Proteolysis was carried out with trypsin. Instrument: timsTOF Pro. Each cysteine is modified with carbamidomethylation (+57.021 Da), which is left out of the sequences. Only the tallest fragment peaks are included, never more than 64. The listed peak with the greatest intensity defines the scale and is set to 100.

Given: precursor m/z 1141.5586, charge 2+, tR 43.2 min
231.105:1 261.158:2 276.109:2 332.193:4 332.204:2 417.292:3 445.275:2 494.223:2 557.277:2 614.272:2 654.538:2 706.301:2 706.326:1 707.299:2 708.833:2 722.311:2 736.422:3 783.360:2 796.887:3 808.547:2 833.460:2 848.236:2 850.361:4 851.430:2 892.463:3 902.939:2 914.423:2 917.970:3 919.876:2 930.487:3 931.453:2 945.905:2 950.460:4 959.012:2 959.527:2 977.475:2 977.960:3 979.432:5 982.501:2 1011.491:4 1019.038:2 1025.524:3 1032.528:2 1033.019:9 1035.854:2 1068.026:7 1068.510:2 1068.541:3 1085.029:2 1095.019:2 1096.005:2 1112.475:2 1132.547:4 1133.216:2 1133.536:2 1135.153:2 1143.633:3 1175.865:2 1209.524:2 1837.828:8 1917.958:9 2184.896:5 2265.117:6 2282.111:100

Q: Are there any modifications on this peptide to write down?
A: No modification to report.

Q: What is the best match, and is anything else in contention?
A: IFAIPGHPIAGTEQSGPDAGFAE
Estimated confidence: near certain
Alternatives: none in contention

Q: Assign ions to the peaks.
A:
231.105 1 unknown
261.158 2 b2
276.109 2 unknown
332.193 4 b3
332.204 2 unknown
417.292 3 unknown
445.275 2 b4
494.223 2 y5
557.277 2 unknown
614.272 2 unknown
654.538 2 unknown
706.301 2 y7
706.326 1 unknown
707.299 2 unknown
708.833 2 unknown
722.311 2 unknown
736.422 3 b7
783.360 2 unknown
796.887 3 unknown
808.547 2 unknown
833.460 2 b8
848.236 2 unknown
850.361 4 y9
851.430 2 unknown
892.463 3 unknown
902.939 2 unknown
914.423 2 unknown
917.970 3 unknown
919.876 2 unknown
930.487 3 unknown
931.453 2 unknown
945.905 2 unknown
950.460 4 b20-NH3++
959.012 2 unknown
959.527 2 unknown
977.475 2 unknown
977.960 3 unknown
979.432 5 unknown
982.501 2 unknown
1011.491 4 y21++
1019.038 2 unknown
1025.524 3 unknown
1032.528 2 b21++
1033.019 9 unknown
1035.854 2 unknown
1068.026 7 b22++
1068.510 2 unknown
1068.541 3 unknown
1085.029 2 y22++
1095.019 2 unknown
1096.005 2 unknown
1112.475 2 unknown
1132.547 4 precursor-H2O++
1133.216 2 unknown
1133.536 2 unknown
1135.153 2 unknown
1143.633 3 unknown
1175.865 2 unknown
1209.524 2 unknown
1837.828 8 y19
1917.958 9 unknown
2184.896 5 unknown
2265.117 6 unknown
2282.111 100 precursor

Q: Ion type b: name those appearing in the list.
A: b2, b3, b4, b7, b8, b21 and b22.